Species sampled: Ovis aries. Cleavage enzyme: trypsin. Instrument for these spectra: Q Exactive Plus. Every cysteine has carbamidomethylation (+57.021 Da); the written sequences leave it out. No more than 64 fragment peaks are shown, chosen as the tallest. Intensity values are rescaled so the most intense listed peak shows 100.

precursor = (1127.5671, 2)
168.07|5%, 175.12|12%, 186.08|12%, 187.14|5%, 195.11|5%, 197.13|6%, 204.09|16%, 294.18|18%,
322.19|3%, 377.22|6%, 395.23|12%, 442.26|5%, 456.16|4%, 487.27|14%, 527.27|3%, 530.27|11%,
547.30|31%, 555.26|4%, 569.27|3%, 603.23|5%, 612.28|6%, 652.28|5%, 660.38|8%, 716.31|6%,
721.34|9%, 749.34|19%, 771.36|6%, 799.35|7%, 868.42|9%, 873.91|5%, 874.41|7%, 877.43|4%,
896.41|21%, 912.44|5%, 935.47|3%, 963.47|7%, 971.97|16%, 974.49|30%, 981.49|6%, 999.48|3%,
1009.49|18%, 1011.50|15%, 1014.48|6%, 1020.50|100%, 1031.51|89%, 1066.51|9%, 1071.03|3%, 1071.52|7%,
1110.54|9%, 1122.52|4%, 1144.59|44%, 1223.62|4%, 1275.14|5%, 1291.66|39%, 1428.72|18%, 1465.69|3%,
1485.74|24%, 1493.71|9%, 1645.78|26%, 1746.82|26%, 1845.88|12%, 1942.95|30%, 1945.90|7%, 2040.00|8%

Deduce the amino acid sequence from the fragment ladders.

Precursor: m/z 1127.5671; charge: 2+; neutral mass: 2253.120 Da.

y ladder (C-terminus first), start = water + proton (19.018):
y1 175.12: +156.10 = R
y2 322.19: +147.07 = F
y4 547.30: +225.11 = possibly P + Q
y5 660.38: +113.08 = L/I
y7 877.43: +217.05 = possibly C(+57.02) + G
y8 974.49: +97.06 = P
y9 1031.51: +57.02 = G
y10 1144.59: +113.08 = L/I
y11 1291.66: +147.07 = F
y12 1428.72: +137.06 = H
y13 1485.74: +57.02 = G
y14 1645.78: +160.04 = C(+57.02)
y15 1746.82: +101.04 = T
y16 1845.88: +99.06 = V
y17 1942.95: +97.07 = P
y18 2040.00: +97.05 = P
From the last y ion to the whole peptide (MH+): 214.13 = possibly L/I + T

b fragments, read from the N-terminus, starting with one proton (1.007):
b? 963.47: +962.46 = an unassigned stretch
b? 1110.54: +147.07 = F
b? 1223.62: +113.08 = L/I

Putting the steps together: [gap 214.13]PPVTCGHFLGP[gap 217.05]L[gap 225.11]FR. This is not a full sequence. L is written for L/I.

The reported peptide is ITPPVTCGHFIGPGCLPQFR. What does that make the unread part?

- IT: calculated 214.132, observed 214.13
- GC(+57.02): calculated 217.052, observed 217.05
- PQ: calculated 225.111, observed 225.11
The peptide's calculated mass is 2253.119 Da.

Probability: 99%
Assignments: 175.12 = y1, 187.14 = a2, 195.11 = int. PP, 197.13 = b2-18, 294.18 = b3-18, 322.19 = y2, 395.23 = int. TPPV, 456.16 = int. TCGH, 530.27 = y4-17, 547.30 = y4, 555.26 = int. PPVTC, 612.28 = int. PPVTCG, 652.28 = int. PVTCGH, 660.38 = y5, 873.91 = y15^2, 874.41 = y15^2+i, 877.43 = y7, 963.47 = b9, 971.97 = y17^2, 974.49 = y8, 1011.50 = y18-18^2, 1014.48 = y9-17, 1020.50 = y18^2, 1031.51 = y9, 1071.03 = y19^2, 1071.52 = y19^2+i, 1110.54 = b10, 1144.59 = y10, 1223.62 = b11, 1291.66 = y11, 1428.72 = y12, 1485.74 = y13, 1645.78 = y14, 1746.82 = y15, 1845.88 = y16, 1942.95 = y17, 2040.00 = y18